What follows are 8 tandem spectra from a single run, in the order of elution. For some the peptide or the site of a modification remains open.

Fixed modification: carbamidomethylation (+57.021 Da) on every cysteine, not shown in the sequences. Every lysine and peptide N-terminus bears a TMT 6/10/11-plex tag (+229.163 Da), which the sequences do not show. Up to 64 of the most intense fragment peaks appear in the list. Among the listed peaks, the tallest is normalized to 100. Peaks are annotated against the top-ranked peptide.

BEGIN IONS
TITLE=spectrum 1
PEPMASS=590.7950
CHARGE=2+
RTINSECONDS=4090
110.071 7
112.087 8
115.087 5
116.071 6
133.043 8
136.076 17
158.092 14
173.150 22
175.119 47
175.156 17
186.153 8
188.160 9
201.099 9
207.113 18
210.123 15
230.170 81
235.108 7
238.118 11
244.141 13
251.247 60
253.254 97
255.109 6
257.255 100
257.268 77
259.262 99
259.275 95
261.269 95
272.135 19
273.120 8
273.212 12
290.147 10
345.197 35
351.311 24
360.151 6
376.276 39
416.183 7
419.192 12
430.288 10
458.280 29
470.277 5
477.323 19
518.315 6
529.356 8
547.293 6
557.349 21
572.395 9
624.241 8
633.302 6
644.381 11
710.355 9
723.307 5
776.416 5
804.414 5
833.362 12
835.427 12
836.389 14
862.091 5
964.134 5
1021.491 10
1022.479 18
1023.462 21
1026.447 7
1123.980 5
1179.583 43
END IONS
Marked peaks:
| m/z | ion |
|---|---|
| 175.119 | y1 +R |
| 290.147 | y2 +N(deam) |
| 624.241 | y5 +SCS |
| 723.307 | y6 +V |
| 836.389 | y7 +L |
| 345.197 | b1 +D |
| 458.280 | b2 +L |
| 557.349 | b3 +V |
| 644.381 | b4 +S |
| 804.414 | b5 +C |
| 158.092 | y1-NH3 |
| 272.135 | y2-H2O |
| 273.120 | y2-NH3 |
| 360.151 | y3-NH3 |
| 430.288 | a2 |
| 529.356 | a3 |
| 776.416 | a5 |
| 112.087 | imm. R-NH3 |
| 133.043 | imm. C(cam) |
| 230.170 | intact tag |
Leading candidate: DLVSCSN(deam)R - firm, 98%
Modified residues: deamidation on N7 | Calculated monoisotopic mass: 1179.5757 Da | Mass error: -0.2 ppm | Explained intensity: 24% | Cleavages seen: 7 of 7 | Taxon: Mytilus galloprovincialis

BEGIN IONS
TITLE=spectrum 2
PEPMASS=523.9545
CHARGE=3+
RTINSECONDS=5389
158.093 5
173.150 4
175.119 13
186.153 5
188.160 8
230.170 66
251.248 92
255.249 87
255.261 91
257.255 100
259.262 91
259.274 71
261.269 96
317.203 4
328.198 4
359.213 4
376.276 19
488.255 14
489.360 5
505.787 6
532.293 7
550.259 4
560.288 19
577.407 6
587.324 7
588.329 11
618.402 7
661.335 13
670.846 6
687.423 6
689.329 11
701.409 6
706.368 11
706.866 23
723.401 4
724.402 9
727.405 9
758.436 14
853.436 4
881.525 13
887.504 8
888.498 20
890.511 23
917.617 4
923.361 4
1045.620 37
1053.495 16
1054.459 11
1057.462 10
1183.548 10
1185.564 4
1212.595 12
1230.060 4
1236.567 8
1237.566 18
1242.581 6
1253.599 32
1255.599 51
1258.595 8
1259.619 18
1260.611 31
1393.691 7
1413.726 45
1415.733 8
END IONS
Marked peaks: -
Leading candidate: unassigned

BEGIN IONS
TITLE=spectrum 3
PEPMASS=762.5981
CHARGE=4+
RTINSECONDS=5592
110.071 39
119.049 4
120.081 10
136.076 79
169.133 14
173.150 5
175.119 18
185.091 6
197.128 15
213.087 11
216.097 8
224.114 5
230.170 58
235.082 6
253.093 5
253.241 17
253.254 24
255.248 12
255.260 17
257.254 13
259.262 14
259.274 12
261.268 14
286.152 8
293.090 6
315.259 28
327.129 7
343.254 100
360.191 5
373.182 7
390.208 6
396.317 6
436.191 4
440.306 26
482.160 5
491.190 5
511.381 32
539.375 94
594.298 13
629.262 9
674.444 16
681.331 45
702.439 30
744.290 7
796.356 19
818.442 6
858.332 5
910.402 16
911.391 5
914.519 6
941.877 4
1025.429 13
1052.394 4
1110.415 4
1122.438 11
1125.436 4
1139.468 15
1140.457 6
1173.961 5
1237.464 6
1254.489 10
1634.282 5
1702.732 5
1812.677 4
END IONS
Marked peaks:
| m/z | ion |
|---|---|
| 175.119 | y1 +R |
| 390.208 | y3 +SQ |
| 594.298 | y5 +GF |
| 681.331 | y6 +S |
| 796.356 | y7 +D |
| 910.402 | y8 +N |
| 1025.429 | y9 +D |
| 1139.468 | y10 +N |
| 1254.489 | y11 +N(deam) |
| 941.877 | y16²⁺ |
| 343.254 | b1 +L |
| 440.306 | b2 +P |
| 539.375 | b3 +V |
| 702.439 | b4 +Y |
| 914.519 | b6 +PD |
| 286.152 | y2-NH3 |
| 373.182 | y3-NH3 |
| 1122.438 | y10-NH3 |
| 1237.464 | y11-NH3 |
| 315.259 | a1 |
| 511.381 | a3 |
| 674.444 | a4 |
| 169.133 | internal PV-CO |
| 185.091 | internal PD-CO |
| 197.128 | internal PV |
| 213.087 | internal PD |
| 216.097 | internal SQ |
| 253.093 | internal HD |
| 327.129 | internal PDN |
| 360.191 | internal PVY |
| 482.160 | internal DNHD |
| 110.071 | imm. H |
| 120.081 | imm. F |
| 136.076 | imm. Y |
| 230.170 | intact tag |
Leading candidate: LPVYPDNHDNDRQN(deam)NDNDSGFSQR - fair, 70%; or LPVYPDNHDNDRQNN(deam)DNDSGFSQR - speculative, 25%
Positional isomers that this scan does not fully resolve.
Taxon: Mytilus galloprovincialis

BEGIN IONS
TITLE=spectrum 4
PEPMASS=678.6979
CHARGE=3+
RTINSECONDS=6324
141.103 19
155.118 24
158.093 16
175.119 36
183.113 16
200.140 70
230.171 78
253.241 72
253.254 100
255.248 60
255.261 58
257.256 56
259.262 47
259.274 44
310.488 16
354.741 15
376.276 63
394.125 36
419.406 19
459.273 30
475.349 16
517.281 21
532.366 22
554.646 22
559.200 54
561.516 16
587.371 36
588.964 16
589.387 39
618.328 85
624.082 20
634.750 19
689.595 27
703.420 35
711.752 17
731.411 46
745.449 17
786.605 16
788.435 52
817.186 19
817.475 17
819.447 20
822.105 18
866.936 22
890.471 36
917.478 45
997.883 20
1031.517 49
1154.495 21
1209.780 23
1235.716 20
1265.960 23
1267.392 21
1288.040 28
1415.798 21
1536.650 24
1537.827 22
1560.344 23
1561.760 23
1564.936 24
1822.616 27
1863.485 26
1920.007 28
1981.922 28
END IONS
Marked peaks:
| m/z | ion |
|---|---|
| 376.276 | y1 +K |
| 475.349 | y2 +V |
| 532.366 | y3 +G |
| 589.387 | y4 +G |
| 819.447 | y6 +DN(deam) |
| 890.471 | y7 +A |
| 517.281 | b3 +GET |
| 618.328 | b4 +T |
| 731.411 | b5 +I |
| 788.435 | b6 +G |
| 917.478 | b7 +E |
| 1031.517 | b8 +N |
| 703.420 | a5 |
| 230.171 | intact tag |
Leading candidate: GETTIGENIADN(deam)GGVK - good, 90%
Modified residues: deamidation on N12 | Calculated monoisotopic mass: 2033.0683 Da | Mass error: +1.8 ppm | Explained intensity: 29% | Cleavages seen: 12 of 15 | Taxon: Mytilus galloprovincialis

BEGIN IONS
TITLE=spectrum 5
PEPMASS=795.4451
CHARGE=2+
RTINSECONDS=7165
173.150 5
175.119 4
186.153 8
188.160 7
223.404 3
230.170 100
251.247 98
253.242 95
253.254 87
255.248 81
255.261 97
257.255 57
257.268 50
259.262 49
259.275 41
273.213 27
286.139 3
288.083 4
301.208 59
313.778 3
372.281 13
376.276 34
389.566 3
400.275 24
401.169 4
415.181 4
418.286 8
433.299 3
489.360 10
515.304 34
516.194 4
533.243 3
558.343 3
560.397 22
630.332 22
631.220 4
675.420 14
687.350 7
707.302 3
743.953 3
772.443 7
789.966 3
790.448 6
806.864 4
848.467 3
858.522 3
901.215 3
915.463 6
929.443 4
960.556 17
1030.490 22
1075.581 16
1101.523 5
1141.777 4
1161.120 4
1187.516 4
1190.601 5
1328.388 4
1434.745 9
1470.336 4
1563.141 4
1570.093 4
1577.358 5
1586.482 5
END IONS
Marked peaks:
| m/z | ion |
|---|---|
| 376.276 | y1 +K |
| 489.360 | y2 +L |
| 560.397 | y3 +A |
| 675.420 | y4 +D |
| 790.448 | y5 +D |
| 960.556 | y7 +GL |
| 1075.581 | y8 +D |
| 1190.601 | y9 +N(deam) |
| 301.208 | b1 +A |
| 400.275 | b2 +V |
| 515.304 | b3 +N(deam) |
| 630.332 | b4 +D |
| 687.350 | b5 +G |
| 915.463 | b7 +LD |
| 1030.490 | b8 +D |
| 1101.523 | b9 +A |
| 772.443 | y5-H2O |
| 273.213 | a1 |
| 372.281 | a2 |
| 286.139 | internal DGL |
| 288.083 | internal N(deam)DG |
| 401.169 | internal N(deam)DGL |
| 415.181 | internal LDDA |
| 230.170 | intact tag |
Leading candidate: AVN(deam)DGLDDALK - firm, 99%
Modified residues: deamidation on N3 | Calculated monoisotopic mass: 1588.8714 Da | Mass error: +2.7 ppm | Explained intensity: 37% | Cleavages seen: 10 of 10 | Taxon: Mytilus galloprovincialis

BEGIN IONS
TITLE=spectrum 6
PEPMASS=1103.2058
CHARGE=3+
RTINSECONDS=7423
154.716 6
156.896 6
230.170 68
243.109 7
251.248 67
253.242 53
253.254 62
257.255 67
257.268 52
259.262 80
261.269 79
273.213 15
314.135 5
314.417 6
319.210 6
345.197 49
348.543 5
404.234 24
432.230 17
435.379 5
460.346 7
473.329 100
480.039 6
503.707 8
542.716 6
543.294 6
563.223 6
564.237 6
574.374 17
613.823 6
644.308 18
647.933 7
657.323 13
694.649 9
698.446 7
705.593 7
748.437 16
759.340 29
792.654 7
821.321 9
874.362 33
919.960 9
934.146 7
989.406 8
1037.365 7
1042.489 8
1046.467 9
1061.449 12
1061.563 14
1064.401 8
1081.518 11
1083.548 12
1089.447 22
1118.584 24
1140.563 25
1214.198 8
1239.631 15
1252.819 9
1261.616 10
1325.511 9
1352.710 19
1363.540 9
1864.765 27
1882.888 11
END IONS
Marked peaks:
| m/z | ion |
|---|---|
| 473.329 | y2 +PK |
| 574.374 | y3 +T |
| 748.437 | y5 +SS |
| 1083.548 | y8 +PTD(na) |
| 1140.563 | y9 +G |
| 1239.631 | y10 +V |
| 1352.710 | y11 +I |
| 1061.563 | y18²⁺ |
| 345.197 | b1 +D |
| 432.230 | b2 +S |
| 644.308 | b4 +PD |
| 759.340 | b5 +D |
| 874.362 | b6 +D |
| 1089.447 | b8 +NT |
| 404.234 | a2 |
| 230.170 | intact tag |
Leading candidate: DSPDDDNTPSNNVQNIIVGPTDSSTPK and a sodium ion in place of a proton (+21.982 Da), position not fixed by the fragments - good, 90%
Taxon: Mytilus galloprovincialis

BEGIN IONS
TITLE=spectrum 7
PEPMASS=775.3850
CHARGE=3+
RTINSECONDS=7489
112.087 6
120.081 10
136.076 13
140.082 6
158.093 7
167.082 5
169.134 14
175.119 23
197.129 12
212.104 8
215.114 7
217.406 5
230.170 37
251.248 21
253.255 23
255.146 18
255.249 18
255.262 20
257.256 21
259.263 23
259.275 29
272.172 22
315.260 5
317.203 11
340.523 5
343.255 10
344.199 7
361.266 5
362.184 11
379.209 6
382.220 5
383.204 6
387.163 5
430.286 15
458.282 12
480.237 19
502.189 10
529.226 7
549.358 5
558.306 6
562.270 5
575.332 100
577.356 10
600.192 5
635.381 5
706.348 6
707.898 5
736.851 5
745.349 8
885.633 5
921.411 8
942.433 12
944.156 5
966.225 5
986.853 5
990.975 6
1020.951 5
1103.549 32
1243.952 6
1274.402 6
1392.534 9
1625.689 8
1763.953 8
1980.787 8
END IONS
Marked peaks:
| m/z | ion |
|---|---|
| 175.119 | y1 +R |
| 379.209 | y3 +FG |
| 575.332 | y5 +PV |
| 1103.549 | y10 |
| 343.255 | b1 +I |
| 458.282 | b2 +N(deam) |
| 480.237 | b6²⁺ |
| 158.093 | y1-NH3 |
| 215.114 | y2-NH3 |
| 362.184 | y3-NH3 |
| 558.306 | y5-NH3 |
| 942.433 | b6-NH3 |
| 315.260 | a1 |
| 430.286 | a2 |
| 344.199 | internal PVF |
| 387.163 | internal N(deam)DR |
| 502.189 | internal N(deam)DRD |
| 529.226 | internal PNTTD |
| 112.087 | imm. R-NH3 |
| 120.081 | imm. F |
| 136.076 | imm. Y |
| 230.170 | intact tag |
Leading candidate: IN(deam)DRDDYVPNTTDPVFGR - good, 90%
Modified residues: deamidation on N2 | Calculated monoisotopic mass: 2323.1283 Da | Mass error: +2.1 ppm | Explained intensity: 46% | Cleavages seen: 7 of 17 | Taxon: Mytilus galloprovincialis

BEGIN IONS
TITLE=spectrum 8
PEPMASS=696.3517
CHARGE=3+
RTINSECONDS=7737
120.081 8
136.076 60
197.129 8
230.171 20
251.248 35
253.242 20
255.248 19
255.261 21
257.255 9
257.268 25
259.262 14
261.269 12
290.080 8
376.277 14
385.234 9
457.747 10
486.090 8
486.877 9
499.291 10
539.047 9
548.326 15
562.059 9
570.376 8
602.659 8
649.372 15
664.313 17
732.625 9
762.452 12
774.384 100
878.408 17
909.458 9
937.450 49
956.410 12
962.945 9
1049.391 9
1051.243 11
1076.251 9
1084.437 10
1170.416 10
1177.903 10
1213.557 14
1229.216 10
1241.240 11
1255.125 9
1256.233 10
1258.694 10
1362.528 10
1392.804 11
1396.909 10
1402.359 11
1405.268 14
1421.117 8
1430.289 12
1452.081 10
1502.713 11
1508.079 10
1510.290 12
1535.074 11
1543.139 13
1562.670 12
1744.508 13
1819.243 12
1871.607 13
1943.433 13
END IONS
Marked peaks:
| m/z | ion |
|---|---|
| 376.277 | y1 +K |
| 548.326 | y3 +N(deam)G |
| 649.372 | y4 +T |
| 762.452 | y5 +I |
| 774.384 | b6 |
| 937.450 | b7 +Y |
| 909.458 | a7 |
| 136.076 | imm. Y |
| 230.171 | intact tag |
Leading candidate: VTDGGDYVCEITN(deam)GK - fair, 80%; or none of these - speculative, 20%

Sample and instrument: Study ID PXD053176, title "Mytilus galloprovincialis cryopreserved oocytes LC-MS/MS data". Material from Mytilus galloprovincialis was analysed. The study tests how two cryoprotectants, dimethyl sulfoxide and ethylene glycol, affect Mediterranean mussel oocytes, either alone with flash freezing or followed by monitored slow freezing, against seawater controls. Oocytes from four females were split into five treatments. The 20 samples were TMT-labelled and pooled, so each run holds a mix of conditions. Recorded for this sample: material: oocytes; multiplexed conditions: seawater control, DMSO 1.5 M, ethylene glycol 1.5 M, each cryoprotectant with flash freezing or monitored slow freezing; fraction: 2. Proteolysis was carried out with trypsin. Note that the instrument was LTQ Orbitrap Elite.